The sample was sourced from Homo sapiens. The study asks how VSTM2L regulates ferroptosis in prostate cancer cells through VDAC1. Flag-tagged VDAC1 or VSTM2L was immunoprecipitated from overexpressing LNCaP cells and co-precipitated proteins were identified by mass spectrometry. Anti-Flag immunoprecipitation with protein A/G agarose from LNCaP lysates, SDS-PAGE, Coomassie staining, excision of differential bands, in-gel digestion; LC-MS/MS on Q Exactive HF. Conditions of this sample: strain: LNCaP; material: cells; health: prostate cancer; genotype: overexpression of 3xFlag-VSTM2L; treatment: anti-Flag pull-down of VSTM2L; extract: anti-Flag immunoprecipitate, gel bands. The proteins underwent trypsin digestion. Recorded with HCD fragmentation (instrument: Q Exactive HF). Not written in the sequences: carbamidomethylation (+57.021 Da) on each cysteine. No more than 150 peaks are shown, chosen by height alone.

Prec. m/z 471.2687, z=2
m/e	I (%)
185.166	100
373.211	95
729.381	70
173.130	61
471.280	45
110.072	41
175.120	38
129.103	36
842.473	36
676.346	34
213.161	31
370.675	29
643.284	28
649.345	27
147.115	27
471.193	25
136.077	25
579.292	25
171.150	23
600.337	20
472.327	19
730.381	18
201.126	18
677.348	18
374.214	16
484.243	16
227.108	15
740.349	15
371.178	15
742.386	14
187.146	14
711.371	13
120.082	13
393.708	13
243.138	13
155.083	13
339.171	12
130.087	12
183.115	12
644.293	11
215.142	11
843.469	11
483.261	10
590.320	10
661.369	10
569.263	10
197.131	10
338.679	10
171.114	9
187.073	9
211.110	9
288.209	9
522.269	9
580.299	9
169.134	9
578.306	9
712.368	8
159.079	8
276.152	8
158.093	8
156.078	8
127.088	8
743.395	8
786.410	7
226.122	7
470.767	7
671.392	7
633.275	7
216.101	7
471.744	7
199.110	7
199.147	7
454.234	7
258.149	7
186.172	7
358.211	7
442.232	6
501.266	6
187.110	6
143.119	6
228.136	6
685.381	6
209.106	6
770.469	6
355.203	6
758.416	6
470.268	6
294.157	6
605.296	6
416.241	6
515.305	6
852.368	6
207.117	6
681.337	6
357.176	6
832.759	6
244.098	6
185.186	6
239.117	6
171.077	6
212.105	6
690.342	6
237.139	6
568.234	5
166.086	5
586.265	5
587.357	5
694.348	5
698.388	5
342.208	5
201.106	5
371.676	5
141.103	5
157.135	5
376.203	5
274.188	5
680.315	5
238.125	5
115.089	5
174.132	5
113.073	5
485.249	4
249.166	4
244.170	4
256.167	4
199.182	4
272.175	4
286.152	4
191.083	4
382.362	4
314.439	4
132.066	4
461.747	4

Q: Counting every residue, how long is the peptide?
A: Peptide length = 8 residues.

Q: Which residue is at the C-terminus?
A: That is lysine (K).

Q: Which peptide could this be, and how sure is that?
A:
#1 VLEVQPEK | confident

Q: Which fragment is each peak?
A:
mz,ion
185.166,a2+
373.211,y3+
729.381,y6+
129.103,y1-H2O+
842.473,y7+
213.161,b2+
649.345,b6-NH3+
147.115,y1+
600.337,y5+
730.381,y6+ isotope
374.214,y3+ isotope
484.243,y4-NH3+
711.371,y6-H2O+
130.087,y1-NH3+
483.261,y4-H2O+
712.368,y6-H2O+ isotope
276.152,y2+
454.234,internal EVQP
258.149,y2-H2O+
186.172,a2+ isotope
501.266,y4+
355.203,y3-H2O+
342.208,b3+
485.249,y4-NH3+ isotope

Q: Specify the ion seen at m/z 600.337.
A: Ion: y5+. m/z: 600.337. Corresponds to the last 5 residues (VQPEK), charge 1+.

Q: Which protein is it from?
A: Pumilio homolog 3 (PUM3, Q15397), residues 294 to 301.